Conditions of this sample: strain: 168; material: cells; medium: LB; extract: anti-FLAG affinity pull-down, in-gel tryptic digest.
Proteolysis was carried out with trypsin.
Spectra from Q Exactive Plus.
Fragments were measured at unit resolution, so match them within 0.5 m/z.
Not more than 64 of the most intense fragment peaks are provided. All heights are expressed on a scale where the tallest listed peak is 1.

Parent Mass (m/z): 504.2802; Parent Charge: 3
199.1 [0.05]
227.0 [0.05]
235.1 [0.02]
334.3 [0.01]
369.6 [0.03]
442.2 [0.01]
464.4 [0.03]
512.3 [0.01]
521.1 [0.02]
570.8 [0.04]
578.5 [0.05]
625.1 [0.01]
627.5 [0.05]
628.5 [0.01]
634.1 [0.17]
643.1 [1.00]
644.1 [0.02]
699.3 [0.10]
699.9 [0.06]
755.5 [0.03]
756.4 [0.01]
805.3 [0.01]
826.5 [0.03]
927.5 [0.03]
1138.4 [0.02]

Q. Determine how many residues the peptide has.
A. The peptide is 13 residues long.

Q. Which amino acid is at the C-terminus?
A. Lysine [K].

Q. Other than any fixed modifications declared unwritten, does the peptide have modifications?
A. Negative.

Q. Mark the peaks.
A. 627.5 -> y5, 755.5 -> y6 +Q, 826.5 -> y7 +A, 927.5 -> y8 +T, 464.4 -> y8²⁺, 521.1 -> y9²⁺ +I, 578.5 -> y10²⁺ +D, 643.1 -> y11²⁺ +E, 699.3 -> y12²⁺ +I, 756.4 -> b7, 634.1 -> y11-H2O²⁺, 199.1 -> a2, 628.5 -> y5 13C

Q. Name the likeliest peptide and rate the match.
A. IIEDITAQFPHVK
Chance of being right: 99%

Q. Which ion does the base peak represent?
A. The ion y11²⁺ accounts for m/z 643.1: the last 11 residues (EDITAQFPHVK), charge 2+.

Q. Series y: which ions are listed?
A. y5, y6, y7, y8, y9, y10, y11 and y12.